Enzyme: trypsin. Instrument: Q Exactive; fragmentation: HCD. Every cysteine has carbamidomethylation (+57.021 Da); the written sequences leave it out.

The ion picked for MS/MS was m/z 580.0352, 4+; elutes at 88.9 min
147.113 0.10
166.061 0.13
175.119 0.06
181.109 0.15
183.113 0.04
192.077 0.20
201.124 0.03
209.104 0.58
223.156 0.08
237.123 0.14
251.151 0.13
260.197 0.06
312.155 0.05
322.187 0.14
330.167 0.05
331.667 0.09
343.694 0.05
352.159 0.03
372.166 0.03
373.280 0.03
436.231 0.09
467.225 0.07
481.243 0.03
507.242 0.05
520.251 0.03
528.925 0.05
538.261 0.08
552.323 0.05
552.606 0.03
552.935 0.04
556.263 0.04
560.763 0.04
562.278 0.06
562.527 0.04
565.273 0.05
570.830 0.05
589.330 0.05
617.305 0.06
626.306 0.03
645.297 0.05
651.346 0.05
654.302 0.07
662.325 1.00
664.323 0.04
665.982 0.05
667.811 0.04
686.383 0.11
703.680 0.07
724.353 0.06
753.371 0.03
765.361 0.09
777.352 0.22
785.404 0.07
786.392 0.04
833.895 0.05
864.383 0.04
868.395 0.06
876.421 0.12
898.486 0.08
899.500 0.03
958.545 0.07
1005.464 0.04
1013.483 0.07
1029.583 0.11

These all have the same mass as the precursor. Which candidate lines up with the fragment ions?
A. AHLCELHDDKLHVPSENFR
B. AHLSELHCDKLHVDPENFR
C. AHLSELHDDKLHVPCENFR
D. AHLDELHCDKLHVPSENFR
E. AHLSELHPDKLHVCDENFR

(B)
Matched b and y ion counts: 8 for A, 20 for B, 12 for C, 8 for D and 12 for E.

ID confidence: secure
Assigned peaks: 662.325: y5, 209.104: b2, 777.352: y6, 181.109: a2, 322.187: b3, 251.151: internal HL, 876.421: y7, 765.361: y12++, 331.667: y5++, 436.231: y3, 223.156: internal HL-CO, 538.261: b5, 1013.483: y8, 703.680: y17+++, 467.225: internal HLSE, 175.119: y1, 562.278: y18++++, 651.346: b6, 507.242: y8++, 645.297: y5-NH3, 665.982: b17+++, 833.895: y13++, 312.155: internal VDP, 330.167: internal LSE, 565.273: y4, 562.527: y18++++ isotope, 556.263: y13+++, 552.935: b14+++ isotope, 183.113: internal LS-H2O, 552.606: b14+++, 201.124: internal LS, 481.243: b12+++, 520.251: b5-H2O, 352.159: internal HVD